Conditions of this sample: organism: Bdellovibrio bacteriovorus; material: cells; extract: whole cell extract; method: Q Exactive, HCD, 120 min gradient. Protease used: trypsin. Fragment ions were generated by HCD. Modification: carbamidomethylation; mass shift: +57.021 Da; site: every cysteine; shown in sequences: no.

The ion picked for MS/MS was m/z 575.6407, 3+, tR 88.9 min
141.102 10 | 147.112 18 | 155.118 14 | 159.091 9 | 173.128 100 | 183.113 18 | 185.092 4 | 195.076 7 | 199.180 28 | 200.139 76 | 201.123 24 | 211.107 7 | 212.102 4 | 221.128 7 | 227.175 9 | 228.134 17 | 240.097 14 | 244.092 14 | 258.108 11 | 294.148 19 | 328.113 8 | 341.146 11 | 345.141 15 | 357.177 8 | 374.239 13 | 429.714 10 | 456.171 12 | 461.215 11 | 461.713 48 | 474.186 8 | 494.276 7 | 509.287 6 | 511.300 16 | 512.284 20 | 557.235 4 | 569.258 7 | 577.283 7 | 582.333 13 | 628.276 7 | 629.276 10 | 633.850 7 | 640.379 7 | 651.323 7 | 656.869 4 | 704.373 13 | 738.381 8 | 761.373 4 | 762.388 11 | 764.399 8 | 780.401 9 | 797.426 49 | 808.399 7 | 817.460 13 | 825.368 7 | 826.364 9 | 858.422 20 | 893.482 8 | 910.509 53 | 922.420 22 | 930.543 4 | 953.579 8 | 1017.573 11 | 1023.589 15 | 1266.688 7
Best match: NIETDQILSQAHNLK via the M+1 peak, strong
Monoisotopic mass: 1722.8901 Da
Share of listed intensity explained: 36%
Bonds covered: 10 of 14
Annotated peaks: 147.112 is y1 | 200.139 is a2 | 211.107 is b2-NH3 | 228.134 is b2 | 345.141 is int(TDQ) | 357.177 is b3 | 374.239 is y3 | 474.186 is int(ETDQ) | 494.276 is y4-NH3 | 511.300 is y4 | 582.333 is y5 | 633.850 is y11 2+ | 780.401 is y7-NH3 | 797.426 is y7 | 893.482 is y8-NH3 | 910.509 is y8 | 1023.589 is y9 | 1266.688 is y11